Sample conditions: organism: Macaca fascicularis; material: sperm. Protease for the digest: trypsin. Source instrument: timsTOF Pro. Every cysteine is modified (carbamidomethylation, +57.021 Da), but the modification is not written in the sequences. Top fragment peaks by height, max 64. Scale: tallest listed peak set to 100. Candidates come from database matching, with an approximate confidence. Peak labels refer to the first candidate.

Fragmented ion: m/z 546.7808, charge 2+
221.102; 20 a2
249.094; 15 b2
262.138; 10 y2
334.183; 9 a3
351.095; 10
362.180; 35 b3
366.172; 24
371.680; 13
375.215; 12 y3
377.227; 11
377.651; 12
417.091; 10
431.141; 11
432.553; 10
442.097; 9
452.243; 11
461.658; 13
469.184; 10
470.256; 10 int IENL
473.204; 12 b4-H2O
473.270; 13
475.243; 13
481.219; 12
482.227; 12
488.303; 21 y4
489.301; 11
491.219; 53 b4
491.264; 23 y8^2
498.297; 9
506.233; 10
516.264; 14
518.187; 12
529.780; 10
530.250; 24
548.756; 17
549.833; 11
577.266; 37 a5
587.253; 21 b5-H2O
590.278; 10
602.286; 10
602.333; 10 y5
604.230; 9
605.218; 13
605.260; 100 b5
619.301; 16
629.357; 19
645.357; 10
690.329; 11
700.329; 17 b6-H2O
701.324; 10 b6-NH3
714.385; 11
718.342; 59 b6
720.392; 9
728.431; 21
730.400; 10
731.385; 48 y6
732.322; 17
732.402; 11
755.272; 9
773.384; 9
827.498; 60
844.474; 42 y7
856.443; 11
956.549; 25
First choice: (pyro)-EHIENLLDK (90%)
Formula: C48H77N13O16; Order not shown by the fragments: D8-K9